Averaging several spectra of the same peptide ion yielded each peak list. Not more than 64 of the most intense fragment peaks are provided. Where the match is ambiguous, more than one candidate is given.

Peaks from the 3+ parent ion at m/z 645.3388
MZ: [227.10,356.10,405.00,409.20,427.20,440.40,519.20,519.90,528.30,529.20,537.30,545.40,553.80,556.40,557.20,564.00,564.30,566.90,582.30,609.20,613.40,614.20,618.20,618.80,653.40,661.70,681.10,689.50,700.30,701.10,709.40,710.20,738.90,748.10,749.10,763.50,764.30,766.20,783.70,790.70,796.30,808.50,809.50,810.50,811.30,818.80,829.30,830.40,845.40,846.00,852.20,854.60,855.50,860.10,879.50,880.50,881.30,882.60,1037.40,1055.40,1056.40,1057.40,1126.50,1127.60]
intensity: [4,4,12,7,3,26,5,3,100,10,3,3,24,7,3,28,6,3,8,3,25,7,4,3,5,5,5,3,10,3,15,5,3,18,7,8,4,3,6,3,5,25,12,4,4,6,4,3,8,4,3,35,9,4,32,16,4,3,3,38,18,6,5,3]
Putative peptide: LIAAAPTAVAPEESGFYAR
Posterior probability: 99%
Mods: none; Theoretical neutral mass: 1932.9945 Da; Matched intensity: 71%; Cleavages seen: 11 of 18; Protein: Thioredoxin/glutathione peroxidase BtuE (btuE, P06610); Position in protein: 111-129; Species: Escherichia coli
Assignments: y3 409.20, y4 556.40, y6 700.30, y7 829.30, y9 1055.40, y9++ 528.30, y10 1126.50, y10++ 564.00, y14++ 748.10, y16++ 818.80, y17++ 854.60, b2 227.10, b6 537.30, b8 709.40, b9 808.50, b9++ 405.00, b10 879.50, b12++ 553.80, b16++ 763.50, b10++ or b5 440.40, y11++ or y5 613.40, b9 13C 809.50, y9 13C 1056.40, y10 13C 1127.60

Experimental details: Source species: Escherichia coli. Precursors were fragmented using CID. Fragment m/z values are accurate only to about 0.5.